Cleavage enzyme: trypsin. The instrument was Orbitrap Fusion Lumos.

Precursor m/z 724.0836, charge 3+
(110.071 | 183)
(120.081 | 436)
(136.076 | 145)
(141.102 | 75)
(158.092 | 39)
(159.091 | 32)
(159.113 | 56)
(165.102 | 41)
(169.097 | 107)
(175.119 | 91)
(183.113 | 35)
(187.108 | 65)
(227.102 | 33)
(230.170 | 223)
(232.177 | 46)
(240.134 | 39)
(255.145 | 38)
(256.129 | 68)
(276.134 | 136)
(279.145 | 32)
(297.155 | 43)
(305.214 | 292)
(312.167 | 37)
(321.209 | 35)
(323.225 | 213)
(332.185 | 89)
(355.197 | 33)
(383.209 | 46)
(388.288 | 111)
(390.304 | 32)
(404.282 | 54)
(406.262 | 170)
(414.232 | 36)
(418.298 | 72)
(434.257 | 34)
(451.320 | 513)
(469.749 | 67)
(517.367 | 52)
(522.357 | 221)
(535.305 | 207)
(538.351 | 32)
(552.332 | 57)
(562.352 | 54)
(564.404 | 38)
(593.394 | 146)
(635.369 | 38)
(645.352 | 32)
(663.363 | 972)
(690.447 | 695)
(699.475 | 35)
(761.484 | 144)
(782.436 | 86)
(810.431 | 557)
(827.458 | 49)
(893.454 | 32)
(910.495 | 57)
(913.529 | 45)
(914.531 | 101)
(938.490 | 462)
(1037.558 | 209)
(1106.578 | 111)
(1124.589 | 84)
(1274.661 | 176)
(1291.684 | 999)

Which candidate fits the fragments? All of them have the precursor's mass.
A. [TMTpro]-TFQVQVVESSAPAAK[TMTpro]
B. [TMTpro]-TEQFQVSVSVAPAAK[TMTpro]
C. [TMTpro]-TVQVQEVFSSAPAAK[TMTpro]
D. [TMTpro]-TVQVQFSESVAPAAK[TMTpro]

Final answer: B, [TMTpro]-TEQFQVSVSVAPAAK[TMTpro]. Matches (b and y ions) = 6 for A, 12 for B, 6 for C and 6 for D.

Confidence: 0.99
Annotation: immonium F at 120.08, int(AP-CO) at 141.10, int(VS-CO) at 159.11, int(AP) at 169.10, int(VS) at 187.11, int(APA) at 240.13, int(QF) at 276.13, cleaved tag at 305.21, int(SVAP) at 355.20, b1+ at 406.26, int(QVSV) at 414.23, y1+ at 451.32, y2+ at 522.36, b2+ at 535.31, y3+ at 593.39, a3+ at 635.37, b3-H2O+ at 645.35, b3+ at 663.36, y4+ at 690.45, y5+ at 761.48, a4+ at 782.44, b4+ at 810.43, a5+ at 910.50, b5+ at 938.49, b6+ at 1037.56, b7-H2O+ at 1106.58, b7+ at 1124.59